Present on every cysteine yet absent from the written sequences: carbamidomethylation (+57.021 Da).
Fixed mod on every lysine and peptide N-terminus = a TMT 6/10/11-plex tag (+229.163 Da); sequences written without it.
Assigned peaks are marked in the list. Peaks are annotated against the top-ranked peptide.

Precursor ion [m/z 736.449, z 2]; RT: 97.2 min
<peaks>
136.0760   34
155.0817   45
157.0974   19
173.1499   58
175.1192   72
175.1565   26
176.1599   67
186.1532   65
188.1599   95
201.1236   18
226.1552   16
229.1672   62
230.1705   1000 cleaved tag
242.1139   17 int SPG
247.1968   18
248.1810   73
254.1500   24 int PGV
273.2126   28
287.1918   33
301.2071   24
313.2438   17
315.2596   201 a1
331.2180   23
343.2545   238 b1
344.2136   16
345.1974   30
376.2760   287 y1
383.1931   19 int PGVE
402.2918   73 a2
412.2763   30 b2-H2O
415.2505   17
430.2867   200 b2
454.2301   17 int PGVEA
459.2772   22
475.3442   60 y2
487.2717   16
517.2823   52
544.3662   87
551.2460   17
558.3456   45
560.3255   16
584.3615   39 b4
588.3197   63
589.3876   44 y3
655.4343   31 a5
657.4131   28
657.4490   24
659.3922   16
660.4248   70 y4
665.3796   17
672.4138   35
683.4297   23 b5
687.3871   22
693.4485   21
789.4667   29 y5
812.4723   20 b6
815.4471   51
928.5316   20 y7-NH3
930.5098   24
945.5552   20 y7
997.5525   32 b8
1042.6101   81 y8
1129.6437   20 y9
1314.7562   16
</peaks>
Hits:
- LSPGVEANVK (confidence 99%)
PTMs: only the fixed ones
Molecular formula: C60[13C]8H116N14[15N]2O19
Calculated mass: 1470.8812 Da
Matched intensity: 65%
Bond coverage: 9 of 9
Protein match: Bromo domain-containing protein (EMIHUDRAFT_441219, R1DHZ2)
Stretches of unproven order: none

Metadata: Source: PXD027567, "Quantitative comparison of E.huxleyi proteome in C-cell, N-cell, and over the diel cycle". The biological source of the sample is Emiliania huxleyi. Quantitative TMT proteomics of whole-cell Emiliania huxleyi proteome over a 24 hour light/dark cycle, and comparing calcifying C-cells with non-calcifying N-cells. The design samples time points across the diel cycle. Cleavage enzyme: trypsin. Instrument used: Q Exactive HF. Fragmentation used: HCD.